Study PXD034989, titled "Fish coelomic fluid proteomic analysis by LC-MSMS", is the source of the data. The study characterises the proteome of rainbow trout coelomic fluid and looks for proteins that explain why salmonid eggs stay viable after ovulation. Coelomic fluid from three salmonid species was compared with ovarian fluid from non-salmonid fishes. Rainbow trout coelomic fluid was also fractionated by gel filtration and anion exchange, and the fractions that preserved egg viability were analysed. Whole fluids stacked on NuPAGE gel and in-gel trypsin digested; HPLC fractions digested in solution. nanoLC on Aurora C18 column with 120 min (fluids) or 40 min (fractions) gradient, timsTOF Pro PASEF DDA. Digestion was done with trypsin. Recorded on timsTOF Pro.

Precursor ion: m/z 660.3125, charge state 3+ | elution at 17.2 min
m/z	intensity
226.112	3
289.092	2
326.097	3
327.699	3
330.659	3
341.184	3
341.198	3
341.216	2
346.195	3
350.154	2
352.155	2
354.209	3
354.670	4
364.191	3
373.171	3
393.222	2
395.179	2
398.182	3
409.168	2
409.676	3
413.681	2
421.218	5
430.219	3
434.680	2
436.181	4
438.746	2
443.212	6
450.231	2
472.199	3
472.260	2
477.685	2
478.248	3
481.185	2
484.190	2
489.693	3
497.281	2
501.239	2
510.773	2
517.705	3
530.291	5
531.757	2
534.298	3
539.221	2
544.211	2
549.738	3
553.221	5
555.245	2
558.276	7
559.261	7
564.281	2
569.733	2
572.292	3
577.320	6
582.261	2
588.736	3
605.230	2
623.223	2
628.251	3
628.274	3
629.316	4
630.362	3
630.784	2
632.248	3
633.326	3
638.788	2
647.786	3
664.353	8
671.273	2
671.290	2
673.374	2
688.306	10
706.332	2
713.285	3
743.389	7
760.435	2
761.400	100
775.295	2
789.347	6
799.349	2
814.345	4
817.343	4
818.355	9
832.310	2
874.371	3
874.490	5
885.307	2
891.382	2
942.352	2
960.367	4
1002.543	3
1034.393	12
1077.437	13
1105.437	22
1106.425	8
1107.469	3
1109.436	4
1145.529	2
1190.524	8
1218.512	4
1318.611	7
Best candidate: C[+57.0215]IREEEC[+57.0215]GALPSVHHGK [99%]
Modifications: carbamidomethylation on C1 and carbamidomethylation on C7
Chemical formula: C81H131N27O27S2
Intensity explained: 55%
Backbone bonds with an ion: 12 of 16
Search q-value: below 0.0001
Order not fixed by the main ion series: C1-R3, H15-K17
What each peak is: y3 341.198; internal-PSVH 421.218; b3 430.219; y4 478.248; b8++ 517.705; b9-H2O++ 544.211; b9++ 553.221; internal-PSVHH 558.276; b4 559.261; y5 577.320; y6 664.353; b5-NH3 671.290; b5 688.306; y7-H2O 743.389; y7 761.400; a6 789.347; b6-H2O 799.349; b6 817.343; y8 874.490; b7-NH3 960.367; y10 1002.543; b8 1034.393; a9 1077.437; b9 1105.437; y11-NH3 1145.529; a10 1190.524; b10 1218.512